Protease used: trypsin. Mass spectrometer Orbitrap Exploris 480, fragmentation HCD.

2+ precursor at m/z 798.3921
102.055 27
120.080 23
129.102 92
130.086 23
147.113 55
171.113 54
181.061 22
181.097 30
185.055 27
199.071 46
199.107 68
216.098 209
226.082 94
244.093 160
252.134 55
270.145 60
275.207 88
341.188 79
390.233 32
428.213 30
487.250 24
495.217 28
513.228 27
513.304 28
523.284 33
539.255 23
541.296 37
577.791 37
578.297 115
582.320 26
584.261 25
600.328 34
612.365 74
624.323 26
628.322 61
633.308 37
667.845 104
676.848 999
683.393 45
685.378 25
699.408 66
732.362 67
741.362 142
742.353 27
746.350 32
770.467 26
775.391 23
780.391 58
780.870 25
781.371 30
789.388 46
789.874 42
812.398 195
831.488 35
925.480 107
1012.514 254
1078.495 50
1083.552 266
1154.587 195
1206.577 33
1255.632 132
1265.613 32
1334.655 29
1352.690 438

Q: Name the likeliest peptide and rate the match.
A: NEPTAASLAYGMDKK 99%

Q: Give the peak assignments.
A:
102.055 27 imm(E)
120.080 23 unknown
129.102 92 y1-H2O
130.086 23 y1-NH3
147.113 55 y1
171.113 54 int. PT-CO
181.061 22 unknown
181.097 30 int. PT-H2O
185.055 27 unknown
199.071 46 unknown
199.107 68 int. PT
216.098 209 a2
226.082 94 b2-H2O
244.093 160 b2
252.134 55 int. PTA-H2O
270.145 60 int. PTA
275.207 88 y2
341.188 79 unknown
390.233 32 y3
428.213 30 int. PTAAS
487.250 24 unknown
495.217 28 b5-H2O
513.228 27 b5
513.304 28 unknown
523.284 33 unknown
539.255 23 unknown
541.296 37 int. PTAASL
577.791 37 y11++
578.297 115 y5
582.320 26 unknown
584.261 25 b6
600.328 34 unknown
612.365 74 unknown
624.323 26 unknown
628.322 61 y12++
633.308 37 unknown
667.845 104 y13-H2O++
676.848 999 y13++
683.393 45 unknown
685.378 25 unknown
699.408 66 unknown
732.362 67 y14-H2O++
741.362 142 y6
742.353 27 unknown
746.350 32 unknown
770.467 26 unknown
775.391 23 unknown
780.391 58 unknown
780.870 25 unknown
781.371 30 unknown
789.388 46 precursor-H2O++
789.874 42 precursor-NH3++
812.398 195 y7
831.488 35 unknown
925.480 107 y8
1012.514 254 y9
1078.495 50 unknown
1083.552 266 y10
1154.587 195 y11
1206.577 33 unknown
1255.632 132 y12
1265.613 32 unknown
1334.655 29 unknown
1352.690 438 y13

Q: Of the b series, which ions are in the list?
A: b2, b5 and b6.